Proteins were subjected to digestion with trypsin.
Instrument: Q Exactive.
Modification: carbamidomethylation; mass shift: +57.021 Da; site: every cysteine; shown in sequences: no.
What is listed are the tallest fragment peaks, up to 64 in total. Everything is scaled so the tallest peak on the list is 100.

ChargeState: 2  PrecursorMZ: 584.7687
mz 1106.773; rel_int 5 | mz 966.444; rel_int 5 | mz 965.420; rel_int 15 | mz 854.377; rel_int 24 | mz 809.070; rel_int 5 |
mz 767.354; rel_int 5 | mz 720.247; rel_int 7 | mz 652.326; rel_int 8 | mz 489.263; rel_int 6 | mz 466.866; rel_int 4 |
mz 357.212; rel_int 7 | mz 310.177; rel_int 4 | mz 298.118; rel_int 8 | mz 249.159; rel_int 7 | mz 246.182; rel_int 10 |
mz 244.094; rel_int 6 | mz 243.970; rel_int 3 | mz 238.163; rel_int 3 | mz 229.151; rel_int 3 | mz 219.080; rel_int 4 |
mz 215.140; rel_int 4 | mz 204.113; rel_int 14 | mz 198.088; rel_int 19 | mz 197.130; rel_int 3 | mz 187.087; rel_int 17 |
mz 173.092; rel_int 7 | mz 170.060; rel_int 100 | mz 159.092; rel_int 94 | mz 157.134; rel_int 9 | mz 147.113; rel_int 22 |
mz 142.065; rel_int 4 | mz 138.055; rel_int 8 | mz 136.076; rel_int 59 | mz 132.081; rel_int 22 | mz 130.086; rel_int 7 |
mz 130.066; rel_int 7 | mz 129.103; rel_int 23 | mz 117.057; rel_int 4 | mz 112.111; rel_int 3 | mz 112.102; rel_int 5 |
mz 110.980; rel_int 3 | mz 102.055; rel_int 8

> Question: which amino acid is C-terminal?
K, lysine.

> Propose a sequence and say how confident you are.
WQSDYNEVK [99%]

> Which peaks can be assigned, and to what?
ion	m/z
immonium E	102.055
y1-H2O	129.103
y1-NH3	130.086
immonium Y	136.076
y1	147.113
immonium W	159.092
y2-NH3	229.151
internal NE	244.094
y2	246.182
b2-NH3	298.118
y3-H2O	357.212
y4	489.263
y5	652.326
y6	767.354
y7	854.377
y8-NH3	965.420

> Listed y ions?
y1, y2, y4, y5, y6 and y7.

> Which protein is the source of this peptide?
Protein translocase subunit SecA (secA, S6A909, Treponema pedis), residues 554 to 562.

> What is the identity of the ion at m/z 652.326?
That peak, m/z 652.326, is y5: the last 5 residues (YNEVK), charge 1+.